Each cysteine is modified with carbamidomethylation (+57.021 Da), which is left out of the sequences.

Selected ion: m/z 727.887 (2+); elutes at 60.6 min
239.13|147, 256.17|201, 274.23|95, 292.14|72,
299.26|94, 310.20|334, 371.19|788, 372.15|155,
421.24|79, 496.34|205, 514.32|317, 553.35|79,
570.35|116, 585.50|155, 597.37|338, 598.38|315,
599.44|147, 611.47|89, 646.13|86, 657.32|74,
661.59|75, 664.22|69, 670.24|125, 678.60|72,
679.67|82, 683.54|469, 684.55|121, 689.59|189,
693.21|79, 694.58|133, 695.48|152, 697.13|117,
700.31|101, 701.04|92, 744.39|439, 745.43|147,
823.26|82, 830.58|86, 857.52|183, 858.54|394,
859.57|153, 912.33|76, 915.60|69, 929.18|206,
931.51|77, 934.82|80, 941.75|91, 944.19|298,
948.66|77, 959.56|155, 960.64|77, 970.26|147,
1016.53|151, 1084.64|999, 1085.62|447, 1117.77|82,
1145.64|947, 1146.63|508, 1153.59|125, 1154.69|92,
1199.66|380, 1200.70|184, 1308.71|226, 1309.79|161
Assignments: 310.20 y(2) +YK, 496.34 y(4) +GE, 597.37 y(5) +T, 744.39 y(6) +F, 857.52 y(7) +I, 1084.64 y(9) +NL, 1199.66 y(10) +N[+0.9840], 678.60 y(11)^2+ +R, 256.17 b(2) +VR, 371.19 b(3) +N[+0.9840], 858.54 b(7), 959.56 b(8) +T, 1016.53 b(9) +G, 1145.64 b(10) +E, 1308.71 b(11) +Y, 292.14 y(2)-18, 421.24 y(3)-18, 239.13 b(2)-17, 570.35 a(5), 830.58 a(7), 931.51 a(8), 372.15 b(3) M+1, 745.43 y(6) M+1, 859.57 b(7) M+1, 960.64 b(8) M+1, 1085.62 y(9) M+1, 1146.63 b(10) M+1, 1200.70 y(10) M+1, 1309.79 b(11) M+1
Suggested sequence: VRN[+0.9840]NLIFTGEYK 0.80; else VRNN[+0.9840]LIFTGEYK 0.20
Too few site-determining ions to place the modification firmly.
Protein's organism: Mesomycoplasma hyopneumoniae
Observed mass: 1453.759 Da

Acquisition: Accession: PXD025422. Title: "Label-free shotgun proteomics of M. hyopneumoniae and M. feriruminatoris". The study's record names Mesomycoplasma hyopneumoniae 232 and Mycoplasma feriruminatoris. Experimental condition: strain: 232; material: cells; medium: Hayflick medium without glucose with 0.5% sodium pyruvate; time: 48 h growth. Proteins were proteolysed with trypsin. Instrument: LTQ Orbitrap Velos (fragmentation by CID). The fragment scans are low resolution (about ±0.5 m/z).